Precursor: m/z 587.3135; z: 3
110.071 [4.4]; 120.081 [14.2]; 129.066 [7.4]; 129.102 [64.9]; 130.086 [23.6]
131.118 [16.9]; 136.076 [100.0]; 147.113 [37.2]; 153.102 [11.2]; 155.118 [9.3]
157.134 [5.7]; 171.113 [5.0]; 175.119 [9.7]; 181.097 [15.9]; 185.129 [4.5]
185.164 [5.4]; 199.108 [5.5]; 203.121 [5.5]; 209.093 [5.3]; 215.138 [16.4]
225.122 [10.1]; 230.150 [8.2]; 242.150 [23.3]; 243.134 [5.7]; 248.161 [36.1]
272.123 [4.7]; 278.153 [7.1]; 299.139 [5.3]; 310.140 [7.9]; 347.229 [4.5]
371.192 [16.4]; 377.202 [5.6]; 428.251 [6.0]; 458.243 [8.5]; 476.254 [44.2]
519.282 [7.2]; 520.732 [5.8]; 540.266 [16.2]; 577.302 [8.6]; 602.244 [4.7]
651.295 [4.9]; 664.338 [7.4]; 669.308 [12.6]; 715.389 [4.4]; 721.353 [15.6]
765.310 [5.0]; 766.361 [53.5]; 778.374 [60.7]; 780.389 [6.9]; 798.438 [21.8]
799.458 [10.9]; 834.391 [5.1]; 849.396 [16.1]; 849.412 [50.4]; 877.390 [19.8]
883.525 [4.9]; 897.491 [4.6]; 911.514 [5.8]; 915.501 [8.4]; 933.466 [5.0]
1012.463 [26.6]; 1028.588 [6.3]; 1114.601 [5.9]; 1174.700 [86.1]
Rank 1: LQELKDAIAGGSTPTMK - 99%
Chemical formula: C75H130N20O26S | Intensity explained: 41% | Bond coverage: 11 of 16 | Neutral mass: 1758.919 Da | Order taken from the database: L1-Q2, L4-A7, P14-T15
Identified fragments:
147.113  y1
278.153  y2
476.254  y4
577.302  y5
664.338  y6
721.353  y7
778.374  y8
849.412  y9
242.150  b2
371.192  b3
798.438  b7
911.514  b8
129.102  y1-H2O
130.086  y1-NH3
181.097  y3-H2O++
458.243  y4-H2O
225.122  b2-NH3
883.525  a8
428.251  int(LKDA)

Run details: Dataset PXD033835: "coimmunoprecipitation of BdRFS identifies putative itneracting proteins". Taxon: Brachypodium distachyon. Conditions of this sample: material: leaf; health: healthy; extract: co-immunoprecipitation eluate, in-gel trypsin digest. For digestion, trypsin was used. Data acquired on Q Exactive HF. Fragments with a clear isotope pattern were recalculated as singly charged ions.